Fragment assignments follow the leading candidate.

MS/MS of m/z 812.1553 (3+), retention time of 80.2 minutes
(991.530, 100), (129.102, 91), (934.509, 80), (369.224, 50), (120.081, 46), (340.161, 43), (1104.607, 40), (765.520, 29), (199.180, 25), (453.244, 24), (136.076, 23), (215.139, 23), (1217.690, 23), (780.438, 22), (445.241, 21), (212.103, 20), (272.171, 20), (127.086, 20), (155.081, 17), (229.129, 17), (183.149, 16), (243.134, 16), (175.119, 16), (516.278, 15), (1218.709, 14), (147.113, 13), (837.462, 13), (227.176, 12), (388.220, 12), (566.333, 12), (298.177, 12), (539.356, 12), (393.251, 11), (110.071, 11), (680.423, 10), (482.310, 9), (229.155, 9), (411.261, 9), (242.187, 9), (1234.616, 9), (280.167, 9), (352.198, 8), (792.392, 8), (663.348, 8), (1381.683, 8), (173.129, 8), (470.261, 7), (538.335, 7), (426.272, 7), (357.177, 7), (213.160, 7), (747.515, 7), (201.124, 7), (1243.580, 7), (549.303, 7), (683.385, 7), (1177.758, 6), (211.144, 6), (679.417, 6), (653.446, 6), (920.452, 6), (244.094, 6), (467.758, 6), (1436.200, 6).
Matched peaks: {"175.119": "y(1)", "272.171": "y(2)", "369.224": "y(3)", "482.310": "y(4)", "683.385": "y(6)", "780.438": "y(7)", "837.462": "y(8)", "934.509": "y(9)", "467.758": "y(9)(2+)", "991.530": "y(10)", "1104.607": "y(11)", "1217.690": "y(12)", "227.176": "b(2)", "765.520": "b(7)", "352.198": "y(3)-NH3", "747.515": "b(7)-H2O", "199.180": "a(2)", "127.086": "int GP-CO", "155.081": "int GP", "173.129": "int LS-CO", "183.149": "int PL-CO", "201.124": "int LS", "211.144": "int PL", "212.103": "int PN", "242.187": "int LK", "280.167": "int PLS-H2O", "298.177": "int PLS", "340.161": "int PNQ", "411.261": "int PLSI", "426.272": "int KPLS", "453.244": "int IPNQ", "566.333": "int PNQLL", "679.417": "int PNQLLL"}
ID: LLKPLSIPNQLLLGPGPSNLPPR
Conf.: 99%
Monoisotopic mass: 2433.4472 Da
Mass error: -1.3 ppm
Intensity explained: 61%
Species: Homo sapiens
Measured neutral mass: 2433.444 Da
Order not fixed by the main ion series: K3-I7, P8-L11, S18-N19

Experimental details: The sample derives from Homo sapiens. Sample details: clinical group: histologically normal; time: adult; material: liver; extract: basic reversed-phase peptide fractionation; method: basic reversed-phase fractionation, LTQ Orbitrap Elite; fraction: 19. Dissociation method: HCD.